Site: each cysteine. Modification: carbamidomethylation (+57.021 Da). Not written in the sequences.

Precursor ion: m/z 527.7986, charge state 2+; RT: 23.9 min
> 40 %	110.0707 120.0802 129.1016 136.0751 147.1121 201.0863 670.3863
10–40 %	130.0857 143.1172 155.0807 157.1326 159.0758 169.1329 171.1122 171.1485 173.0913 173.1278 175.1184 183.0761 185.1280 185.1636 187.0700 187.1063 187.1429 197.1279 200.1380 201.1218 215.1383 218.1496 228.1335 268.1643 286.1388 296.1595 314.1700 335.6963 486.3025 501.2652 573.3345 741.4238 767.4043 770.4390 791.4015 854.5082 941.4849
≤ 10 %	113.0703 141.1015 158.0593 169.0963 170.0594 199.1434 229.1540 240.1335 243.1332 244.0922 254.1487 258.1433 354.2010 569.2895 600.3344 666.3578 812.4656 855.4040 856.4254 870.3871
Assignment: EAIAPGVIER
Reliability: 99%
Lower-ranked matches: nothing close
Modifications: none
Molecular formula: C46H79N13O15
Backbone bonds with an ion: 5 of 9
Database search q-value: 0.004
Observed mass: 1053.583 Da
Marked peaks: {"173.0913": "a(2)", "175.1184": "y(1)", "183.0761": "b(2)-H2O", "201.0863": "b(2)", "254.1487": "internal PGV", "296.1595": "b(3)-H2O", "314.1700": "b(3)", "335.6963": "y(6)++", "573.3345": "y(5)", "670.3863": "y(6)", "741.4238": "y(7)", "854.5082": "y(8)"}

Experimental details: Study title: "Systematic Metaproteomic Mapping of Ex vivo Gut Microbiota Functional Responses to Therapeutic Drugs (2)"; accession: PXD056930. Recorded for this sample: organism: human gut metagenome; material: feces (ex vivo cultured gut microbiota). Peptides were produced with trypsin as the protease. The instrument was Orbitrap Exploris 480, and the fragmentation method was HCD.